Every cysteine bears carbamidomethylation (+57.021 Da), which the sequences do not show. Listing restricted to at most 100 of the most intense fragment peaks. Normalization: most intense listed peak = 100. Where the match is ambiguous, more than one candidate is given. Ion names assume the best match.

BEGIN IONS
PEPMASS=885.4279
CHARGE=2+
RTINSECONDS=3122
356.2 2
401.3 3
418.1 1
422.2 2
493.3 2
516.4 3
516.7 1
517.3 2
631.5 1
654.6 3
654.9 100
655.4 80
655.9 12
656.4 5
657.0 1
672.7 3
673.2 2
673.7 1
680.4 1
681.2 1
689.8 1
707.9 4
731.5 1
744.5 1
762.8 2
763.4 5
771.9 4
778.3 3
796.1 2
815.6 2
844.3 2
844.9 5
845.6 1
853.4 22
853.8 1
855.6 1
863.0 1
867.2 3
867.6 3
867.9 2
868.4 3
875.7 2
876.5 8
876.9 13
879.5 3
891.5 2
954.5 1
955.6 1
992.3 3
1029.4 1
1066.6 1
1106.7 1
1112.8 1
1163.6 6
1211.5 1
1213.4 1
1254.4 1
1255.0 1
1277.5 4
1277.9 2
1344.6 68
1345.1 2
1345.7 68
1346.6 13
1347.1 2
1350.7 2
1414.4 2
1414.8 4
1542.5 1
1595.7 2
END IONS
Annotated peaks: 401.3 (y3), 516.4 (y4), 879.5 (y7), 1163.6 (y10), 1277.5 (y11), 1414.8 (y12), 707.9 (y12^2), 771.9 (y13^2), 356.2 (b3), 1595.7 (b14), 762.8 (y13-H2O^2), 876.5 (precursor-H2O^2)
First choice: NIQHNGNITM(+15.99)DDIIR
Assignment confidence: 0.90
Not ruled out: none found
PTMs: oxidation on M10; Formula: C72H120N24O26S; Explained intensity: 9%; Bonds covered: 8 of 14; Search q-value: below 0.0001; From protein: 60S ribosomal protein L12 (AB1Y20_010517, A0AB34IRQ7); Residues: 97-111

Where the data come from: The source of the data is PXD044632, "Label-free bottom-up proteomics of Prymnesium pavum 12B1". Derived from Prymnesium parvum. Recorded for this sample: strain: 12B1; material: lyophilized cell pellet; extract: tryptic peptides (urea/SDS lysate). The proteins had been digested by trypsin. Peptides were fragmented with CID and the spectra were recorded on Orbitrap Fusion. Fragment m/z values are accurate only to about 0.5.